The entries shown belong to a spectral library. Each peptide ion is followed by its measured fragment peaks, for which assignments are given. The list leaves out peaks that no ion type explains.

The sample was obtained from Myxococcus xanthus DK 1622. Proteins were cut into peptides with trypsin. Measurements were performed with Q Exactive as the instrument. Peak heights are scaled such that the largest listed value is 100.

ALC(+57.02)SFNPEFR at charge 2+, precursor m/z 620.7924
    peak 86.097 100 "immonium L/I"
    peak 102.056 18 "immonium E"
    peak 120.081 55 "immonium F"
    peak 133.043 82 "immonium C(cam)"
    peak 157.133 82 "a2"
    peak 175.119 33 "y1"
    peak 185.129 29 "b2"
    peak 220.075 10 "internal C(+57.02)S-CO"
    peak 235.107 5 "internal SF"
    peak 248.070 15 "internal C(+57.02)S"
    peak 322.188 26 "y2"
    peak 345.157 12 "b3"
    peak 377.127 5 "internal C(+57.02)SF-H2O"
    peak 395.139 4 "internal C(+57.02)SF"
    peak 531.258 9 "y4-NH3"
    peak 548.282 51 "y4"
    peak 662.327 28 "y5"
    peak 809.391 28 "y6"
    peak 896.423 56 "y7"
    peak 1056.453 50 "y8"
Probability: 99%